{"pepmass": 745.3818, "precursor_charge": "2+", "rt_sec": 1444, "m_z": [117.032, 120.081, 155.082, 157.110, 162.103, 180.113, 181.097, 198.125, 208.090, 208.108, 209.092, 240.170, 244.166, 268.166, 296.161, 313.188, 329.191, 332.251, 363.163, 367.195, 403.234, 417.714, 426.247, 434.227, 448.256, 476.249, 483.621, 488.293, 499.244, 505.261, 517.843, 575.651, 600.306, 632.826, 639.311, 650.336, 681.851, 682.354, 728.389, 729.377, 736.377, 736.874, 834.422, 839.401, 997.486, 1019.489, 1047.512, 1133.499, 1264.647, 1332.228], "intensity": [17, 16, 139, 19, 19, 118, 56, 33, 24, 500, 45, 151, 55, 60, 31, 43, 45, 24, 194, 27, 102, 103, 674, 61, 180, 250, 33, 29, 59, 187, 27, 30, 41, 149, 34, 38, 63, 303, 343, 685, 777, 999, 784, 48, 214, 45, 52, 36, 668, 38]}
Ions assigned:
internal PG 155.082
y1-H2O 157.110
a2 198.125
b2-H2O 208.108
b2-NH3 209.092
internal PGL 268.166
y3 329.191
b4-NH3 363.163
y8 2+ 417.714
y4 426.247
b5-NH3 476.249
y9 2+ 499.244
y12 2+ 632.826
b6-NH3 639.311
y6 650.336
prec-H2O 2+ 736.377
prec-NH3 2+ 736.874
y8 834.422
y9 997.486
y12 1264.647
Putative peptide: QPPGLYPSSHPPGR (good, 90%)
Modifications: none | Elemental formula: C67H100N20O19 | Precursor mass error: +1.1 ppm | Source protein: Voltage-dependent L-type calcium channel subunit beta-1 (CACNB1, Q02641) | Taxon: Homo sapiens | Observed mass: 1488.749 Da

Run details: The sample was obtained from Homo sapiens. Precursor fragmentation: HCD.